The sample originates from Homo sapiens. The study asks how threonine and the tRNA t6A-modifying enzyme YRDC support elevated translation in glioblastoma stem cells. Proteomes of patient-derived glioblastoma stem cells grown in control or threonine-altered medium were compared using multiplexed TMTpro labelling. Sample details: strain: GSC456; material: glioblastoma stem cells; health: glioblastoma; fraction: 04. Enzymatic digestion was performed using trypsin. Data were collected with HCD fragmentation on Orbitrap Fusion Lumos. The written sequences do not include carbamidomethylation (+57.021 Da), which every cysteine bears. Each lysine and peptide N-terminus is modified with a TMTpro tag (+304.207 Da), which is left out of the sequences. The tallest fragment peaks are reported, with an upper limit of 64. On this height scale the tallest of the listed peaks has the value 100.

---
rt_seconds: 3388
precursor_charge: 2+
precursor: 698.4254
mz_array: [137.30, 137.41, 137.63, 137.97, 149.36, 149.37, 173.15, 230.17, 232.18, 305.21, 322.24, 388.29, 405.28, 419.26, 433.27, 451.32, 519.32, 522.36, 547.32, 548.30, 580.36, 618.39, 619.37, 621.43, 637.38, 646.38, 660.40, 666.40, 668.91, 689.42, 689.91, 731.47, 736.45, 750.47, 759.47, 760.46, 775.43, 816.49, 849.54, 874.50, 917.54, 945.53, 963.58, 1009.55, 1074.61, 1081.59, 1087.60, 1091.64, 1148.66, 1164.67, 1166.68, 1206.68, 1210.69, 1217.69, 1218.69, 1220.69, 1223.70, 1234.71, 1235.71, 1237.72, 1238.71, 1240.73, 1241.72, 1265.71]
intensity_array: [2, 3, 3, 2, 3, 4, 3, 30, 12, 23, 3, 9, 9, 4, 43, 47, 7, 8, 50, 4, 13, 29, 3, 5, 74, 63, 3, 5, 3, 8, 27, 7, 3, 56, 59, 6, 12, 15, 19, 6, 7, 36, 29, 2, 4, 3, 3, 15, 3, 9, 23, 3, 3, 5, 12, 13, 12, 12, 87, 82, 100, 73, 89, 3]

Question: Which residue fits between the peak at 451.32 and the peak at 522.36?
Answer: The match is alanine (A): gap 71.04, residue mass 71.04.

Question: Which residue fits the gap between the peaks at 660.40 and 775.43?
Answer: Measured gap 115.03 versus residue mass 115.03: a match to aspartate (D).

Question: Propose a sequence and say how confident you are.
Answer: NQLDVAK
Certainty: confident

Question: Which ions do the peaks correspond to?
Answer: y1 = 451.32, y2 = 522.36, y3 = 621.43, y4 = 736.45, y5 = 849.54, b1 = 419.26, b2 = 547.32, b3 = 660.40, b4 = 775.43, b5 = 874.50, b6 = 945.53, a2 = 519.32, a6 = 917.54, prec-H2O²⁺ = 689.42, prec-NH3²⁺ = 689.91, tag ion = 305.21

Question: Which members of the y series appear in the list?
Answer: y1, y2, y3, y4 and y5.

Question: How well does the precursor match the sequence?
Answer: -1.2 ppm, based on a calculated m/z of 698.4262.